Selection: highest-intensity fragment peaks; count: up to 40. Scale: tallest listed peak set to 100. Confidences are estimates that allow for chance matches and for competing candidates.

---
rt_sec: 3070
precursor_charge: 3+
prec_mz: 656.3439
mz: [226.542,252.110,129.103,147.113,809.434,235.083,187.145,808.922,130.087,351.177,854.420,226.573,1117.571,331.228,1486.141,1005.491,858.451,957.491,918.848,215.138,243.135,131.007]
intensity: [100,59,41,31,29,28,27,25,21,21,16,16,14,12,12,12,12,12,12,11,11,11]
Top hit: NHVGLSEIITDRDADALK 90%
Calculated mass: 1966.0120 Da | Mass error: -1.1 ppm | Matched intensity: 60% | Cleavages seen: 6 of 17 | Order not shown by the fragments: N1-H2, G4-I8, I9-D15
Annotation: 129.10 (y1-H2O+); 130.09 (y1-NH3+); 147.11 (y1+); 187.15 (IT-CO internal); 215.14 (IT internal); 235.08 (b2-NH3+); 252.11 (b2+); 331.23 (y3+); 351.18 (b3+); 808.92 (y15++); 854.42 (b16++); 858.45 (y16++); 1117.57 (y10+)

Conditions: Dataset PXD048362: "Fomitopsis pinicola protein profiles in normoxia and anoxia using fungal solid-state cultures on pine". Species: Fomitopsis pinicola. The sample was digested using trypsin. Instrument: Orbitrap Exploris 480.